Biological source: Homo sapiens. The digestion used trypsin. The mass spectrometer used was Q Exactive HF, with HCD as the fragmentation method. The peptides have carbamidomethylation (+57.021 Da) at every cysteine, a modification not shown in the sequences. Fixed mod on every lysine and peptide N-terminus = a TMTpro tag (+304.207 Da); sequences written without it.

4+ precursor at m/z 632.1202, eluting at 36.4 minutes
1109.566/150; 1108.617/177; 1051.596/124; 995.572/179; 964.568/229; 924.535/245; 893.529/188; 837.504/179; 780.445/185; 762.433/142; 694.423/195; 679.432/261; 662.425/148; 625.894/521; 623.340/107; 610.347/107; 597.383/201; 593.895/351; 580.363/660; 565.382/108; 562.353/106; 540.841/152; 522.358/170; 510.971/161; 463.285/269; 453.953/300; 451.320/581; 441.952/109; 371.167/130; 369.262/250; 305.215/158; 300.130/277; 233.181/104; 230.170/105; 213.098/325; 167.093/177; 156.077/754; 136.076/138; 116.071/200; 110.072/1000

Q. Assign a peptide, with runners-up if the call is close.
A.
1. KPM(+15.99)VLGHE(+14.02)ASGTVEK	90%

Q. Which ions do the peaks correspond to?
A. 451.320 y1, 580.363 y2, 679.432 y3, 837.504 y5, 924.535 y6, 995.572 y7, 369.262 b1^2, 540.841 b4^2, 597.383 b5^2, 625.894 b6^2, 694.423 b7^2, 463.285 b7^3, 510.971 b8^3, 562.353 y2-18, 110.072 imm(H), 305.215 intact tag

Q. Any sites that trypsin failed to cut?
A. No, none.